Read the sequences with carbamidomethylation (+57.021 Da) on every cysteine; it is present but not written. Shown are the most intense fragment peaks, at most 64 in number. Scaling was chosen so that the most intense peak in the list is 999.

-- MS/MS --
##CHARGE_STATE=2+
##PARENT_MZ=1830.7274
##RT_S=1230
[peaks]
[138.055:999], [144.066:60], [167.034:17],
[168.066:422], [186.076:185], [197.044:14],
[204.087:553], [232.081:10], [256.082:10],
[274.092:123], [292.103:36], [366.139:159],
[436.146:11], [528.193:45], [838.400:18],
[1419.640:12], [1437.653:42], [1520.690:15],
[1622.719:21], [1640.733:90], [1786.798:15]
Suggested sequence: not identified
Neutral mass: 3659.440 Da

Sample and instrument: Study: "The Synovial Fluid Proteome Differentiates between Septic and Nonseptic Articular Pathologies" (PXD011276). In terms of species, the sample is from Equus caballus. Synovial fluid treated with hyaluronidase, low-abundance proteins enriched with ProteoMiner beads, on-bead trypsin digestion with RapiGest; nano-LC C18 2 h gradient, Q Exactive HF positive DDA top12 HCD; Progenesis QI label-free quantification. Experimental condition: material: synovial fluid; health: osteochondrosis; extract: ProteoMiner low-abundance protein enrichment, on-bead tryptic digest. The protease used was trypsin.